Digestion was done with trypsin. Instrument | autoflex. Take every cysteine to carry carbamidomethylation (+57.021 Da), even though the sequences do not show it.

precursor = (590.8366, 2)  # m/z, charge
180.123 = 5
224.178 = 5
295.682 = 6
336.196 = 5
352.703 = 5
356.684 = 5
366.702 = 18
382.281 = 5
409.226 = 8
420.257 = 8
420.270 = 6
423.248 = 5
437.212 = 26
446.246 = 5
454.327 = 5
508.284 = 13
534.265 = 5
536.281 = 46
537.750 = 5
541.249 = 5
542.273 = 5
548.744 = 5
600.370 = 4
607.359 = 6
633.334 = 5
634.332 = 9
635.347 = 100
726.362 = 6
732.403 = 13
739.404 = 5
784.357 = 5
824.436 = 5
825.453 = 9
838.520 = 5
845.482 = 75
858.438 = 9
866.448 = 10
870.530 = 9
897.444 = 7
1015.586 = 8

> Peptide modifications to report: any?
No, nothing to report.

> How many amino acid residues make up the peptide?
Length: 11 residues.

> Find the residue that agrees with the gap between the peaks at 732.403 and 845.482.
That is a gap of 113.079, so it matches leucine or isoleucine (L/I) (residue mass 113.084).

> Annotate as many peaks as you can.
336.196,y3
437.212,b4
536.281,b5
635.347,b6
732.403,b7
366.702,b7^2+
845.482,b8
423.248,b8^2+
1015.586,b10
508.284,a5

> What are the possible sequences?
  AEHVVVPIVAF (very high)